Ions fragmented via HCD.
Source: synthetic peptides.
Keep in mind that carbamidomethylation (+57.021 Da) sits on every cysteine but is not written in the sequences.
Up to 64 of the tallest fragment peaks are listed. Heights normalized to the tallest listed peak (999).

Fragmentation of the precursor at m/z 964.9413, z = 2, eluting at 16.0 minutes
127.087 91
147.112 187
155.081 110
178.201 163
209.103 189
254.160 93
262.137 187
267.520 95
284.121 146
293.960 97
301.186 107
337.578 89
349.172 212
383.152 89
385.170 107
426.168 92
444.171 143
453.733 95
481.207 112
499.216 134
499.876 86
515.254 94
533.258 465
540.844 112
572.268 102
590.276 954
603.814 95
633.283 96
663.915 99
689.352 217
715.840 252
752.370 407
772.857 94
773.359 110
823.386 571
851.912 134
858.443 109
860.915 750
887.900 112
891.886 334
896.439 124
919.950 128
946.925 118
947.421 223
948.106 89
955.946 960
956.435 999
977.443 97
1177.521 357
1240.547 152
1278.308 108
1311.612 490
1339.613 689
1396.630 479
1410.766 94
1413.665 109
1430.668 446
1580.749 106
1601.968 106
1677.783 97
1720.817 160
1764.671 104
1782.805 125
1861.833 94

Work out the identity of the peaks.
y1 147.112
y2 262.137
y3 349.172
y5 533.258
y6 590.276
y7 689.352
y12 1177.521
y14 1430.668
y14++ 715.840
y15++ 772.857
y16++ 823.386
y17++ 887.900
b2 155.081
b3 284.121
b4 385.170
b5 499.216
b7 752.370
b9++ 453.733
b12 1240.547
b13 1339.613
b14 1396.630
b18 1782.805
b18++ 891.886
y5-H2O 515.254
y6-H2O 572.268
y14-NH3 1413.665
b5-H2O 481.207
a2 127.087
a13 1311.612
parent-H2O++ 955.946
parent-NH3++ 956.435
int PR 254.160
y15++ iso1 773.359

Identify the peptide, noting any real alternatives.
GPETNPRPGSCSVGPSSDK 99%

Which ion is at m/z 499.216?
The peak at m/z 499.216 is b5: the first 5 residues (GPETN), charge 1+.

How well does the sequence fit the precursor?
Theoretical m/z 964.9420; mass error -0.7 ppm.